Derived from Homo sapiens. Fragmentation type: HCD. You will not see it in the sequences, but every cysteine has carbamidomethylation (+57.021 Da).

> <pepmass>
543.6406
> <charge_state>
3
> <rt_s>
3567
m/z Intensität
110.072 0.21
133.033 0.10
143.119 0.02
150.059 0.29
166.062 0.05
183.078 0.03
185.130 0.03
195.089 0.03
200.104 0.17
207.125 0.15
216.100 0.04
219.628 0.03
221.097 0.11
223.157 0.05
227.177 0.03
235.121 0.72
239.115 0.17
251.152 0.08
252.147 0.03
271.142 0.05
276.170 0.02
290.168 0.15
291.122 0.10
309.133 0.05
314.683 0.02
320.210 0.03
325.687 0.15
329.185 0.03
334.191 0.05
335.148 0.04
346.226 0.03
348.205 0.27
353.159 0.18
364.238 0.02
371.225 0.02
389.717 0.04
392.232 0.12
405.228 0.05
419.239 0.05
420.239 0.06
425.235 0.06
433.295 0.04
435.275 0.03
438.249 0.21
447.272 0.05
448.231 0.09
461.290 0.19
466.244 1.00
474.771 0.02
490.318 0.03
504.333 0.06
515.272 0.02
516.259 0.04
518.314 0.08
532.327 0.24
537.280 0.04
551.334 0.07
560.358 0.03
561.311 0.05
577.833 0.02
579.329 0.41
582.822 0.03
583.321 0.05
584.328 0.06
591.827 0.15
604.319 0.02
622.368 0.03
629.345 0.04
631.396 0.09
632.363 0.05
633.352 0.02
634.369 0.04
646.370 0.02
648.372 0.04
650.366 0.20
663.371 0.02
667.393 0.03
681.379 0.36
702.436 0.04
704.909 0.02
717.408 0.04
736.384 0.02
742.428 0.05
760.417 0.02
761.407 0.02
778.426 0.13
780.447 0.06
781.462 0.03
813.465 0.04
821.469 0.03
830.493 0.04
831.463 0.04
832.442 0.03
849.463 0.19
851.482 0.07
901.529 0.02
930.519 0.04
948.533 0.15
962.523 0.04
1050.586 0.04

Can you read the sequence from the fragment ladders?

Taking the precursor at m/z 543.6406 with its charge of 3+, we get a neutral mass of 1627.900 Da.

Reading the y ions from the C-terminus, with water plus a proton (19.018) as the start:
y1 150.059: +131.041 = M
y2 221.097: +71.038 = A
y? 584.328: +363.231 = a gap, not read here
y? 681.379: +97.051 = P
y? 780.447: +99.068 = V
y? 851.482: +71.035 = A
y? 1050.586: +199.104 = possibly A + Q
From the end of the y ladder to the whole peptide (MH+): 578.32 = a gap, not read here

Beginning at a proton (1.007), read the b ions from the N-terminus:
b2 239.115: +238.108 = possibly H + T
b3 353.159: +114.044 = N
b4 466.244: +113.085 = L/I
b5 579.329: +113.085 = L/I
b6 650.366: +71.037 = A
b7 778.426: +128.060 = Q
b8 849.463: +71.037 = A
b9 948.533: +99.070 = V

These singly charged ions give only part of the sequence: [238.108]NLLAQAVP[363.231]AM. Any L could be I.

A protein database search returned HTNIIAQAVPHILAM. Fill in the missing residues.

The gap of 238.108 is HT, calculated 238.107.
The gap of 363.231 is HIL, calculated 363.227.
The peptide's calculated mass is 1627.887 Da.

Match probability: 99%
Labelled peaks: 110.072 is H immonium; 150.059 is y(1); 185.130 is internal IA; 200.104 is internal AQ; 207.125 is internal PH-CO; 216.100 is internal TN; 221.097 is y(2); 223.157 is internal HI-CO; 227.177 is internal II; 235.121 is internal PH; 239.115 is b(2); 251.152 is internal HI; 271.142 is internal AQA; 290.168 is b(5)++; 325.687 is b(6)++; 329.185 is internal TNI; 334.191 is internal VPH; 335.148 is b(3)-H2O; 348.205 is internal PHI; 353.159 is b(3); 364.238 is internal HIL; 389.717 is b(7)++; 405.228 is internal AVPH; 425.235 is b(8)++; 435.275 is internal HILA; 438.249 is a(4); 447.272 is internal VPHI; 448.231 is b(4)-H2O; 461.290 is internal PHIL; 466.244 is b(4); 474.771 is b(9)++; 532.327 is internal PHILA; 551.334 is a(5); 579.329 is b(5); 582.822 is b(11)-H2O++; 583.321 is b(11)-H2O++ isotope; 584.328 is y(5); 591.827 is b(11)++; 622.368 is a(6); 648.372 is b(12)++; 650.366 is b(6); 681.379 is y(6); 704.909 is b(13)++; 760.417 is b(7)-H2O; 778.426 is b(7); 780.447 is y(7); 821.469 is a(8); 832.442 is b(8)-NH3; 849.463 is b(8); 851.482 is y(8); 930.519 is b(9)-H2O; 948.533 is b(9); 962.523 is y(9)-NH3; 1050.586 is y(10)